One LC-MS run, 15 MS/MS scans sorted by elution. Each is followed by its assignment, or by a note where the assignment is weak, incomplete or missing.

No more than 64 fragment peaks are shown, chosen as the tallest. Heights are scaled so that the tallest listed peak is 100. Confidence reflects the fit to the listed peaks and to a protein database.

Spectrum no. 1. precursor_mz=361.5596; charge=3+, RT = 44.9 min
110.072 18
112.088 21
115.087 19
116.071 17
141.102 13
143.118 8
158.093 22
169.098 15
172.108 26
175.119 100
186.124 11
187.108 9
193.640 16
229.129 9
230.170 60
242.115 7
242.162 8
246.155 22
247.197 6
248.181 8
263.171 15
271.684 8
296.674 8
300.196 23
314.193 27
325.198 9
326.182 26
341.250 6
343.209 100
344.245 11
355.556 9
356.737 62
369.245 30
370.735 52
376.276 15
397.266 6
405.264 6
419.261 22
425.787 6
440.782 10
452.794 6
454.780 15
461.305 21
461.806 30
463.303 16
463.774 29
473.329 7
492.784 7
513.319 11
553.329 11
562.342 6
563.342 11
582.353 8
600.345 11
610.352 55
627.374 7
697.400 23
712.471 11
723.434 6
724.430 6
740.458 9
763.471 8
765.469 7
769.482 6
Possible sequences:
* (+229.16)-RGSPPLAR (uncertain)
* (+229.16)-VSPARPAR (outside chance)
The evidence is split between these peptides.
Labelled peaks (best match):
y1	175.119
y2	246.155
y7	697.400
b1++	193.640
b4	627.374
b4++	314.193
b5	724.430
b6++	419.261
b7++	454.780
y1-NH3	158.093
y2-NH3	229.129
b4-NH3	610.352
prec-H2O+++	355.556
internal GSP	242.115
R-NH3 immonium	112.088
tag ion	230.170

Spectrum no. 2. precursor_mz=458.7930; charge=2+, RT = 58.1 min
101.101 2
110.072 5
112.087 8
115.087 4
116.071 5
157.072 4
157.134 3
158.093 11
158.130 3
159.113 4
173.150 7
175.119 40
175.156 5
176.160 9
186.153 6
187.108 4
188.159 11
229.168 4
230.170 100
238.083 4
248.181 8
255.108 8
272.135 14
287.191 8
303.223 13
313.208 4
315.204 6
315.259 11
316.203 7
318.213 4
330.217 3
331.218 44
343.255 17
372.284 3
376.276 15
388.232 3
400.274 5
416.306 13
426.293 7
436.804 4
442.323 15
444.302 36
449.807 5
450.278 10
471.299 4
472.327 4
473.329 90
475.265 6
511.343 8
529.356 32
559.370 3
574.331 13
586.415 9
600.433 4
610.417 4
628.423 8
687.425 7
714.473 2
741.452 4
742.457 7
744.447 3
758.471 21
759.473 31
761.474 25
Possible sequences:
* (+229.16)-LVSGVGR (outside chance)
Labelled peaks:
y1	175.119
y4	388.232
y5	475.265
y6	574.331
b1	343.255
b2	442.323
b3	529.356
y1-NH3	158.093
b3-H2O	511.343
a1	315.259
prec-NH3++	450.278
R-NH3 immonium	112.087
tag ion	230.170

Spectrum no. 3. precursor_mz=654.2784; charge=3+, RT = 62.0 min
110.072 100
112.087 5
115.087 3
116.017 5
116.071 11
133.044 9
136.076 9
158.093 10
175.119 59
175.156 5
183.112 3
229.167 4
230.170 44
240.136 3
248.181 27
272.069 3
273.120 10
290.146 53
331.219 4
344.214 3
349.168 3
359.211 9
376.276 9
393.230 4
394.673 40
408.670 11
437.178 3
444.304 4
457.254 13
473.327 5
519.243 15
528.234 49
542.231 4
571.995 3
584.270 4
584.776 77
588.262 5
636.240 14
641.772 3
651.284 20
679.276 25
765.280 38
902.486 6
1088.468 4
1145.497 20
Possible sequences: unassigned

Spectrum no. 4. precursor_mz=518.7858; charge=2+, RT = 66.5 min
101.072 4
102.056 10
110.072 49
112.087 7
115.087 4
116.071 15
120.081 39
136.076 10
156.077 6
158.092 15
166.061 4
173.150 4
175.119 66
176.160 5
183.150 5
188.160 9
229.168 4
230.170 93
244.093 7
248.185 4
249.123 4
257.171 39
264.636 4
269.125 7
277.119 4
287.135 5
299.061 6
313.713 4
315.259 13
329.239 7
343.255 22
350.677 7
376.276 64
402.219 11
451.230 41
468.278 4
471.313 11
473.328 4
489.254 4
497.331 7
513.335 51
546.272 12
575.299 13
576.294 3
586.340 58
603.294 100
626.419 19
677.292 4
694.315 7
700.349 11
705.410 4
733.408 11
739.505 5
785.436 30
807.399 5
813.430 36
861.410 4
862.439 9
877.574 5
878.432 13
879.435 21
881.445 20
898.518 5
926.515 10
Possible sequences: not identified

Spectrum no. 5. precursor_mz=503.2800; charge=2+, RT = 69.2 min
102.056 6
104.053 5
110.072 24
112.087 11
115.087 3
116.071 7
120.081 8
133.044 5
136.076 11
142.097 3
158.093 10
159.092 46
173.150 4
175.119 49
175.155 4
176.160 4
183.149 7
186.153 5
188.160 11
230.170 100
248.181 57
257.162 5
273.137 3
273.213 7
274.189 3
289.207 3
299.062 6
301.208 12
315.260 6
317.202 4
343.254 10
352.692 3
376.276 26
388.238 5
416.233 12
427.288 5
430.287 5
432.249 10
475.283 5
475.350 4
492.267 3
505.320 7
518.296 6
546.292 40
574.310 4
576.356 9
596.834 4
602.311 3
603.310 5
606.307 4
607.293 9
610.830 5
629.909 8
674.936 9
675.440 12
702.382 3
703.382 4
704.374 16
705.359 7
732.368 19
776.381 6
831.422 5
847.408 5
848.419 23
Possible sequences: not identified

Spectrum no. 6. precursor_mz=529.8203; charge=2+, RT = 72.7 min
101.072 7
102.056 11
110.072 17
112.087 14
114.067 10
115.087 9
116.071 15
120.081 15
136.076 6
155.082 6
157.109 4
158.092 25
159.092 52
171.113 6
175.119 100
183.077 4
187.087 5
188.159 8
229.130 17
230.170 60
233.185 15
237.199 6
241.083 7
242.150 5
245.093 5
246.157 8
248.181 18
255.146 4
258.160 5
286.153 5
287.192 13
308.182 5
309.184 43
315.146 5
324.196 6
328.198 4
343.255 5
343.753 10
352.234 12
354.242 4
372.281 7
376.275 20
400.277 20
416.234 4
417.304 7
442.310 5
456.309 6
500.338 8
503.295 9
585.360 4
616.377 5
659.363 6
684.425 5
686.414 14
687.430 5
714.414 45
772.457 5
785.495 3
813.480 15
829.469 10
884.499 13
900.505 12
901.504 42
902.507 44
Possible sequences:
* (+229.16)-GLQWVAR (uncertain)
Labelled peaks:
y1	175.119
y2	246.157
y5	659.363
b1	287.192
b2	400.277
b4	714.414
b5	813.480
y1-H2O	157.109
y1-NH3	158.092
y2-NH3	229.130
y3-NH3	328.198
a2	372.281
a3	500.338
Q immonium	101.072
R-NH3 immonium	112.087
W immonium	159.092
tag ion	230.170

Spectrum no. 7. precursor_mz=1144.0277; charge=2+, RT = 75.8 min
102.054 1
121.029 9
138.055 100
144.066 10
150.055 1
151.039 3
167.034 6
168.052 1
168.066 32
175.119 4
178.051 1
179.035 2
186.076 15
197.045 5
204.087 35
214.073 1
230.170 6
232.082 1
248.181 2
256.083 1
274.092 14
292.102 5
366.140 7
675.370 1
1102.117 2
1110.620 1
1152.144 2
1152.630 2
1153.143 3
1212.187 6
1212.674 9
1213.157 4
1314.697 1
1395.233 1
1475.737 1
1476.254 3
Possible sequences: unassigned

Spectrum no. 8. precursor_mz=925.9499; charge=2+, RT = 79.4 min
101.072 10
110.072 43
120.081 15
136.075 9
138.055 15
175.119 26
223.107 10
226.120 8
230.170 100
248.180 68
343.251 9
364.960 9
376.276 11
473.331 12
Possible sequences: not identified

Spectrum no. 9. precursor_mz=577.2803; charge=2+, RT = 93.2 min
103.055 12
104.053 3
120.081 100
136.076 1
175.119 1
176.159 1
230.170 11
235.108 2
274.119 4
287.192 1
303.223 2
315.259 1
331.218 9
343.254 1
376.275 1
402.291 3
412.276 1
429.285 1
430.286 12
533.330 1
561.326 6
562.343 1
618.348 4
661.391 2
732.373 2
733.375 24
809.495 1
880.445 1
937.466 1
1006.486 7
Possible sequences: unknown

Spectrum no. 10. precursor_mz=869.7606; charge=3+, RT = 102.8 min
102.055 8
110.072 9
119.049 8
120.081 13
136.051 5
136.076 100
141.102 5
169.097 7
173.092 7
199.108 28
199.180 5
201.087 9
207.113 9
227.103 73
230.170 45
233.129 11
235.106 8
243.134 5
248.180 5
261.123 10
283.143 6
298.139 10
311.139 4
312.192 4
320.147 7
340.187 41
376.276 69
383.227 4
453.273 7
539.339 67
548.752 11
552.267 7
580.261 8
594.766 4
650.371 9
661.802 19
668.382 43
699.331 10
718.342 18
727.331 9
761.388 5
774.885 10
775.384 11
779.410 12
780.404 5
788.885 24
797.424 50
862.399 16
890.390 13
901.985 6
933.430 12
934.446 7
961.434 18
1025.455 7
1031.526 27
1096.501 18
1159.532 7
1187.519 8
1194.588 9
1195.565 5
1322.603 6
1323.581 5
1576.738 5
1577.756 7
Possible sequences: unknown

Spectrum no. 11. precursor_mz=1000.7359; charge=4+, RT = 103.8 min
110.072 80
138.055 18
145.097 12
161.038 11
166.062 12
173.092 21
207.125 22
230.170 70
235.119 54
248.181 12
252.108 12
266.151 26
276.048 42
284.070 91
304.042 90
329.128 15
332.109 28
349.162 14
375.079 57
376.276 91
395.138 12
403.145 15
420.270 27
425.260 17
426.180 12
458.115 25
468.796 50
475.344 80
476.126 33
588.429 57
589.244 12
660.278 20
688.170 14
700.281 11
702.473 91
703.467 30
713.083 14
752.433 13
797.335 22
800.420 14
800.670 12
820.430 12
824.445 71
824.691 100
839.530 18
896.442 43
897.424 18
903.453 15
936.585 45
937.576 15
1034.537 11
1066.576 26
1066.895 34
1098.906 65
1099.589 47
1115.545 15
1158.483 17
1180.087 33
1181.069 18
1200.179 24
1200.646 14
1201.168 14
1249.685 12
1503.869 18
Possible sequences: none found

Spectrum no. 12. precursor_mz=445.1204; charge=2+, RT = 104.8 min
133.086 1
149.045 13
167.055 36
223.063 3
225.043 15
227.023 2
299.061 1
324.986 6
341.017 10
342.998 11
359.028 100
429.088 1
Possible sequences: not identified

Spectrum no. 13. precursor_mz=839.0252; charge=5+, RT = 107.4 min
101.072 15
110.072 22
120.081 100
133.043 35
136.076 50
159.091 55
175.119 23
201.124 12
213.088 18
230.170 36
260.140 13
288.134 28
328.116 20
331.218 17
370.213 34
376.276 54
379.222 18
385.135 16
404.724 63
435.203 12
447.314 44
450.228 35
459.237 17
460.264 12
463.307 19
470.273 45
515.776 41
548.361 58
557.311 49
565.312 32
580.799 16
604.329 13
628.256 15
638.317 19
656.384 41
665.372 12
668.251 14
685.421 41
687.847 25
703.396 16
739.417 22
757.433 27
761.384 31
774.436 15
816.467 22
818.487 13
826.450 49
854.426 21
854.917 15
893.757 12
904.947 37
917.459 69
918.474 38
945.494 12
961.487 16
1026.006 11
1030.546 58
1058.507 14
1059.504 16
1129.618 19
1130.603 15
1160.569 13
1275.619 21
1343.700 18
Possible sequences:
* (+229.16)-TPEVTC(+57.02)LVVDLGPDDSNVQITWFVDNTEMHTAK(+229.16) as its M+1 isotope (uncertain)
* (+229.16)-TPEVTC(+57.02)LVVDLGPDDSDVQITWFVDNTEMHTAK(+229.16) (outside chance)
The evidence is split between these peptides.
Labelled peaks (best match):
y1	376.276
y2	447.314
y3	548.361
y4	685.421
y5	816.467
y6	945.494
y8++	580.799
y9	1275.619
y9++	638.317
y10++	687.847
y11++	761.384
y12++	854.426
y13++	904.947
y14++	961.487
b1	331.218
b3	557.311
b4	656.384
b5	757.433
b6	917.459
b7	1030.546
b8	1129.618
b10	1343.700
b5-H2O	739.417
internal VT	201.124
internal PD	213.088
internal TW-CO	260.140
internal TW	288.134
internal PDD	328.116
internal GPDD	385.135
internal TWF	435.203
internal PDDSNV	628.256
Q immonium	101.072
H immonium	110.072
F immonium	120.081
C(cam) immonium	133.043
W immonium	159.091
tag ion	230.170

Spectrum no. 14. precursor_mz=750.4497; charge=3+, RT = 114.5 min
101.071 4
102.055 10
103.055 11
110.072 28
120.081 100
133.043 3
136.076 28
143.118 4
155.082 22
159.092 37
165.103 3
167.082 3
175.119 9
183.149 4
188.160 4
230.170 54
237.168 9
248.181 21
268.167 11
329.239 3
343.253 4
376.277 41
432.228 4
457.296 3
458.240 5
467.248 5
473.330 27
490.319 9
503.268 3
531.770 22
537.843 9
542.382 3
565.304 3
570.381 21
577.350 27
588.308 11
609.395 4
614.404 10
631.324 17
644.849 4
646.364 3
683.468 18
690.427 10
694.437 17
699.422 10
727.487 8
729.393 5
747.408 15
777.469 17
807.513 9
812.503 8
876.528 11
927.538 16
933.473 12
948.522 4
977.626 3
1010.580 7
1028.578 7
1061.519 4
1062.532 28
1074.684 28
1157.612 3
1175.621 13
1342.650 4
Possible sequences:
* (+229.16)-LGGLLEDTFPGLLGLHVLR (secure)
Calculated mass: 2248.3146 Da
Explained intensity: 42%
Labelled peaks:
y1	175.119
y6	694.437
y7	807.513
y9	977.626
y10	1074.684
y10++	537.843
b1	343.253
b3	457.296
b4	570.381
b5	683.468
b6	812.503
b7	927.538
b8	1028.578
b8-H2O	1010.580
internal PGL	268.167
E immonium	102.055
H immonium	110.072
F immonium	120.081
tag ion	230.170

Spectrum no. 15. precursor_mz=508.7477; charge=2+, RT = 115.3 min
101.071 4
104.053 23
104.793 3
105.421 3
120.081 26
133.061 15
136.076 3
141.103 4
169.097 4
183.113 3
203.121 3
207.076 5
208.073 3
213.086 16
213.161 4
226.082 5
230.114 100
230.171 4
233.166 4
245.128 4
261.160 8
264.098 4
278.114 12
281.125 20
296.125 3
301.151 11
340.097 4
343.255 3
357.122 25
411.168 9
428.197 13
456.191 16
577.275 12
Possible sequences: no confident match

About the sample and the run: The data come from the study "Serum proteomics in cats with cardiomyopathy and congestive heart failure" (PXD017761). The sample analysed here came from Felis catus. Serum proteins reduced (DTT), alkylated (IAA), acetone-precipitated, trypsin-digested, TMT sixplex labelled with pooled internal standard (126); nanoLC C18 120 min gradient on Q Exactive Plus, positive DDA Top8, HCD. Sample conditions: material: serum. The digest was prepared with trypsin.